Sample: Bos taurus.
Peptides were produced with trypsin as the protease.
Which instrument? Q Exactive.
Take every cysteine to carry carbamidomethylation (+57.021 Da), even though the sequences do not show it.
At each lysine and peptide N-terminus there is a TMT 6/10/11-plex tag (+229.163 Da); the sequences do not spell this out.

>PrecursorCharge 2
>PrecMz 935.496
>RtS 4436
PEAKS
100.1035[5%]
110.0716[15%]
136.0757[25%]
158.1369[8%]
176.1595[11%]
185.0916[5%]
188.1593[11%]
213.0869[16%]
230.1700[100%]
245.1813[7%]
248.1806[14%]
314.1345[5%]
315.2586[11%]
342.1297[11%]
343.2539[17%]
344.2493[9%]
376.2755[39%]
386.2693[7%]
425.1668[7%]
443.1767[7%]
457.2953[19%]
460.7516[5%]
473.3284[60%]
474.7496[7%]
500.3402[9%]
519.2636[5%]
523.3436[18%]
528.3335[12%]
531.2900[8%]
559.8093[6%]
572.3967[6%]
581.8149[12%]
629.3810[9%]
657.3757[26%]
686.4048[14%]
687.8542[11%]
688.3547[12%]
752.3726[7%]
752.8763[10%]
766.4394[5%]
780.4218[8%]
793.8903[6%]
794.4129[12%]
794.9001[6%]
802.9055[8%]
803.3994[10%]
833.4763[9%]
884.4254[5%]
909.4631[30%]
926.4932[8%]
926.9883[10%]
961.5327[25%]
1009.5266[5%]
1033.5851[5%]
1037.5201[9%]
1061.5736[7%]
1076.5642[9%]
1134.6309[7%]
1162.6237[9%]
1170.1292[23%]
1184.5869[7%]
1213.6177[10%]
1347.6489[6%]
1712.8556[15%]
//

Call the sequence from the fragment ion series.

The precursor at m/z 935.496 with charge 2+ has a neutral mass of 1868.977 Da.

The y series is read from the C-terminus and starts from water plus a proton (19.018):
y1 376.2755: +357.2577 = K(+229.16)
y2 523.3436: +147.0681 = F
y3 686.4048: +163.0612 = Y
y4 833.4763: +147.0715 = F
y? 961.5327: +128.0564 = a gap that may be Q, or A + G (this step gives no order)
y? 1076.5642: +115.0315 = D
y? 1213.6177: +137.0535 = H
Step from the last y ion to MH+: 656.37 = an unread stretch

b ions, from the N-terminus, starting at a proton (1.007):
b1 343.2539: +342.2466 = L/I with the terminal +229.16
b2 457.2953: +114.0414 = N
b3 528.3335: +71.0382 = A
b4 657.3757: +129.0422 = E
b6 909.4631: +252.0874 = a gap that may be D + H (this step gives no order)
b? 1037.5201: +128.0570 = a gap that may be Q, or A + G (this step gives no order)
b? 1184.5869: +147.0668 = F
b? 1347.6489: +163.0620 = Y
From the final b ion to the full peptide (MH+, water subtracted): 504.33 = a gap that may be F + K(+229.16) (this step gives no order)

Partial sequence: LNAEHD[gap 128.0570]FYFK. L stands for leucine or isoleucine, which have the same mass.

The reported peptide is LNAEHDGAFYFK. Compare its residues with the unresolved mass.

- GA: calculated 128.059, observed 128.0570
The peptide's calculated mass is 1868.983 Da.

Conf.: 99%
What each peak is: 110.07 imm(H), 136.08 imm(Y), 230.17 cleaved tag, 315.26 a1, 343.25 b1, 376.28 y1, 457.30 b2, 500.34 a3, 519.26 b8 2+, 523.34 y2, 528.33 b3, 629.38 a4, 657.38 b4, 686.40 y3, 833.48 y4, 909.46 b6, 926.49 precursor-H2O 2+, 926.99 precursor-NH3 2+, 961.53 y6, 1009.53 a8, 1037.52 b8, 1076.56 y7, 1184.59 b9, 1213.62 y8, 1347.65 b10